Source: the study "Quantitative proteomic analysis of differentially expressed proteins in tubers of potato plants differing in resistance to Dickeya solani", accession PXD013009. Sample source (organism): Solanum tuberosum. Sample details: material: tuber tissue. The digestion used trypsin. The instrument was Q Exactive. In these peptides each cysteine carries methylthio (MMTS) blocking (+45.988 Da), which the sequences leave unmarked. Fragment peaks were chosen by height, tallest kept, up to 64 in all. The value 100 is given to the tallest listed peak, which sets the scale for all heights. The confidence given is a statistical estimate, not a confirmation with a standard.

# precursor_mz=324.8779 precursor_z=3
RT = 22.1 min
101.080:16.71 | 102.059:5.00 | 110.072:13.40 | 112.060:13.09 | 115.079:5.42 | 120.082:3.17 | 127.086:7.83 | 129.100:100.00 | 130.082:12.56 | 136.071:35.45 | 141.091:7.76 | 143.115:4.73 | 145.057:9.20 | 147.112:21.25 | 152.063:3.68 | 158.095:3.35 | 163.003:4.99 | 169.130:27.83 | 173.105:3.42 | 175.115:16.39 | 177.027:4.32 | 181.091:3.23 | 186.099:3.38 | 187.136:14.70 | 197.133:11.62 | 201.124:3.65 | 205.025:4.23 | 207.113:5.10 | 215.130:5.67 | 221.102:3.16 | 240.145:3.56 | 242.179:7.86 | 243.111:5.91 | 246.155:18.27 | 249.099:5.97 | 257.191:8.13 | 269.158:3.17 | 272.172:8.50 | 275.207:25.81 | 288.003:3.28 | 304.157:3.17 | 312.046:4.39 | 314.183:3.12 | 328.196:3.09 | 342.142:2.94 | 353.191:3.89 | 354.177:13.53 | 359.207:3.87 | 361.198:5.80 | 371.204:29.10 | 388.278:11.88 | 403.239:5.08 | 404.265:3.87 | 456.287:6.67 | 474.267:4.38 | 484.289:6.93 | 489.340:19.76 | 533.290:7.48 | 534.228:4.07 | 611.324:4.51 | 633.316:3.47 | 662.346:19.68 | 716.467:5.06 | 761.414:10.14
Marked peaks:
ion	m/z
y1	147.112
y2	275.207
y4	489.340
y7	716.467
b4	314.183
b5	371.204
b6	484.289
b5-H2O	353.191
b5-NH3	354.177
First choice: KGAGGITIKK - near certain, 99%
Modifications: none; Chemical formula: C43H81N13O12; Monoisotopic mass: 971.6128 Da; Mass error: -0.9 ppm; Matched intensity: 20%; Precursor neutral mass: 971.612 Da